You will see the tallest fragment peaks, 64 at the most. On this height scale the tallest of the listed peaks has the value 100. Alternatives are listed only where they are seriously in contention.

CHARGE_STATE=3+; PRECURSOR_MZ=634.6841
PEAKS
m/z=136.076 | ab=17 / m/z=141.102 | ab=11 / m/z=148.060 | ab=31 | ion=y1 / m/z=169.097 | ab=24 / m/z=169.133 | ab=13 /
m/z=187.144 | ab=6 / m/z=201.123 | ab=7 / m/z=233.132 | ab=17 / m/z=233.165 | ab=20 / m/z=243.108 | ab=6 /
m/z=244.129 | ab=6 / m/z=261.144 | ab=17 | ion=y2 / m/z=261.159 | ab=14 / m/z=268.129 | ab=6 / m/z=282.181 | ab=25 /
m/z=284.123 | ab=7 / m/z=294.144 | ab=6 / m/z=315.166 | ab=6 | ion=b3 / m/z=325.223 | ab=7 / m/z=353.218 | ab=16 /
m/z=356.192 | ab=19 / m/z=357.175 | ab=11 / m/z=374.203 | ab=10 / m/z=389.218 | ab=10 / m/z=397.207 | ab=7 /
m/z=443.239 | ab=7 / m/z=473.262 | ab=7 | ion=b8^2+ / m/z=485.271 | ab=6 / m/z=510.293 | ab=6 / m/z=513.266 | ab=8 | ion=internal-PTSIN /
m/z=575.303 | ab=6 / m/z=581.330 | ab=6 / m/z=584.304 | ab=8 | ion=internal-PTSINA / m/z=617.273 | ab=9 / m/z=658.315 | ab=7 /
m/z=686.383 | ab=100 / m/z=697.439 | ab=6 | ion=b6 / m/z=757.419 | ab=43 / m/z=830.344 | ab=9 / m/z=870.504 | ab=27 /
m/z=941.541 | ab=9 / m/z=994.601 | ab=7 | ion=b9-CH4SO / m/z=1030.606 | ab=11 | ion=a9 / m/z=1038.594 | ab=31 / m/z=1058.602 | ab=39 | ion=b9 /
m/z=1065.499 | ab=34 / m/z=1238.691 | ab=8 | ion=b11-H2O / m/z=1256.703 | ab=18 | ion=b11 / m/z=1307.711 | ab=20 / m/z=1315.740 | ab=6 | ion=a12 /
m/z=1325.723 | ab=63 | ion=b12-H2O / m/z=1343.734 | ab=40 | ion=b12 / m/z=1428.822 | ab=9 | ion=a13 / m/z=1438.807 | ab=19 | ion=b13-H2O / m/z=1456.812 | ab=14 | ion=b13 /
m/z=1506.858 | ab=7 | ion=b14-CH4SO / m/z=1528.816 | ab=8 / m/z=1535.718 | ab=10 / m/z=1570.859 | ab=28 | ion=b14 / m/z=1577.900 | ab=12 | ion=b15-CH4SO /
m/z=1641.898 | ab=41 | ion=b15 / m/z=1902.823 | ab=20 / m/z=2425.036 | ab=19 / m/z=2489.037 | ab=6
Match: KADRIITM(+15.99)LPTSINAIE - 99%
Modifications: oxidation on M8; Elemental formula: C82H144N22O27S; Calculated mass: 1901.0292 Da; Error: +0.7 ppm; Matched intensity: 38%; Bonds covered: 10 of 16; From protein: 3-hydroxyisobutyrate dehydrogenase, mitochondrial (HIBADH, P31937); Taxon: Homo sapiens

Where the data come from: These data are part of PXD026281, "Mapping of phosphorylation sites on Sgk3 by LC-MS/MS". Sampled organism(s): Homo sapiens. Sample details: strain: HEK 293T cells (expression host); material: purified recombinant Sgk3 protein; extract: GluC digest. Proteolysis was carried out with Glu-C. Source instrument: Q Exactive. Processing: isotope clusters collapsed and converted to charge 1; other peaks left as measured.